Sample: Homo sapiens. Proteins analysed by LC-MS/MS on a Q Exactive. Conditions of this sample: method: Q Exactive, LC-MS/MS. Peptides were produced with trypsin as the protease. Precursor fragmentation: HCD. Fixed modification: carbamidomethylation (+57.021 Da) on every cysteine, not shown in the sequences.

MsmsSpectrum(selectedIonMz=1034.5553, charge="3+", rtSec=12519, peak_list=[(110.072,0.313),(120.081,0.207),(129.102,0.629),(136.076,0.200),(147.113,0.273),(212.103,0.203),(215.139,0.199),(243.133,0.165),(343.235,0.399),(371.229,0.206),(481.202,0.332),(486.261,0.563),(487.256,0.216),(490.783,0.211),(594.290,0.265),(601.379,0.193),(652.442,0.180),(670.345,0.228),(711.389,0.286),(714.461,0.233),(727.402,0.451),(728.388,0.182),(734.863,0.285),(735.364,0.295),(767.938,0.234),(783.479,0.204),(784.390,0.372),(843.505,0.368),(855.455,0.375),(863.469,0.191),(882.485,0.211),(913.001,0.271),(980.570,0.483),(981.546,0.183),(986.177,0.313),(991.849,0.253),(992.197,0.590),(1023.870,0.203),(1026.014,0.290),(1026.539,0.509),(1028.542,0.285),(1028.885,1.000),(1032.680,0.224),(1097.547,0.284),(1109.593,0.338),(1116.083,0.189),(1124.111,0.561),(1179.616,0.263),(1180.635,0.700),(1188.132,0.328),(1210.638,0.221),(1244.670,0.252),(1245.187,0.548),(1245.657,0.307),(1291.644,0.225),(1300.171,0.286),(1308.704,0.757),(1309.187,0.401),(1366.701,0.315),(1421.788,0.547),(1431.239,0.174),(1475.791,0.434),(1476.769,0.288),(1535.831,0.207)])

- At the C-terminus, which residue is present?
  K = lysine.

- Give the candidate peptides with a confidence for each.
  1. KLEDQLQGGQLEEVILQAEHELNLARK 99%

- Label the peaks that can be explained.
  1028.885,parent-NH3^3
1308.704,y11
1180.635,y10
129.102,y1-H2O
486.261,b4
1124.111,y20^2
1421.788,y12
980.570,y8
727.402,b6
343.235,a3
855.455,b7
784.390,b14^2
843.505,y7
1109.593,y9
1188.132,y21^2
110.072,immonium H
735.364,b13^2 13C
711.389,y12^2
1300.171,y23-NH3^2
734.863,b13^2
1028.542,parent-H2O^3
1097.547,b10
147.113,y1
1179.616,y21-NH3^2
1244.670,y22^2
767.938,y13^2
714.461,y6
670.345,b12^2
1210.638,b11
490.783,y8^2
371.229,b3
215.139,LE-CO internal
601.379,y5
243.133,LE internal

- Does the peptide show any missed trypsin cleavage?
  Yes, 2: after K1 and R26.

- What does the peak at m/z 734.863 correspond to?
  m/z 734.863 is identified as b13^2, representing the first 13 residues (KLEDQLQGGQLEE), charge 2+.

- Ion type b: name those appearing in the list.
  b3, b4, b6, b7, b10, b11, b12, b13 and b14.

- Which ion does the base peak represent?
  Identity of m/z 1028.885: parent-NH3^3 - the whole peptide after loss of ammonia.